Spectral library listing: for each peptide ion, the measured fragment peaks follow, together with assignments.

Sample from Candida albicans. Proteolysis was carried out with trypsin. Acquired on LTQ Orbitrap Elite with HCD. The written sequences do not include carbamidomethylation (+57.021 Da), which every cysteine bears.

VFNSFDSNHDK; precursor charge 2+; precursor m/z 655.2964
104.054 6
110.072 21 Imm-H
120.082 100 Imm-F
129.103 36 y1-18
130.087 9 y1-17
136.076 9
147.114 16 y1
156.078 4
170.093 16
173.130 19
174.089 5 internal NS-28
175.120 19
186.125 10
201.124 10
202.084 7 internal NS
204.135 8
216.099 10
217.099 6 internal SF-18
218.098 13
219.151 61 a2
226.120 5
235.108 4 internal SF
244.167 6
245.126 6
246.092 13
247.110 8
247.146 25 b2
253.095 7 internal HD
261.158 5
262.119 9 internal FN
262.143 4 y2
299.137 6
315.115 9
315.169 8
317.146 4
333.125 4
341.195 13
349.154 5 y6-18^2
361.191 5 b3
368.232 7
392.198 5
399.201 13 y3
414.185 5
454.170 5 internal DSNH
513.245 4 y4
532.224 4 y9^2
600.278 13 y5
637.317 19
657.317 10
692.353 7
698.278 4 y6-17
715.306 17 y6
716.291 5
763.390 8
803.309 4
862.373 13 y7
876.474 7
898.444 14
917.334 5
932.376 4 y8-17
949.406 19 y8
1046.424 11 y9-17
1062.575 7
1063.441 25
Chance of being right: 0.99

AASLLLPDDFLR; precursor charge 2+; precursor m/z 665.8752
101.072 11
102.056 12
104.054 6
110.072 20
115.088 6 a2
120.082 100 Imm-F
129.103 56
130.087 11
132.082 7
136.077 46
141.103 6
143.083 11 b2
143.119 6
147.114 16
155.118 7
157.135 7
158.093 6 y1-17
159.077 8
159.092 14
169.098 6
173.130 21
175.120 29 y1
183.150 6
185.130 11
185.166 7
187.073 7
187.145 6
197.130 7
199.109 6
199.182 12
200.140 6
201.125 21
211.145 5
212.105 14 b3-18
215.141 11
227.177 10
228.135 7
229.119 6
230.115 14 b3
233.167 17
242.187 6
244.094 10
254.152 6
257.130 13
261.161 8
296.198 6 internal SLL-18
297.195 7
314.210 6 internal SLL
318.182 6
325.190 13 b4-18
343.200 8 b4
359.032 8
435.273 11 y3
507.238 17
550.302 10 y4
606.308 12
708.368 6
719.395 14
762.384 45 y6
792.372 6
832.470 6
875.468 22 y7
905.444 31
988.548 13 y8
Chance of being right: 0.99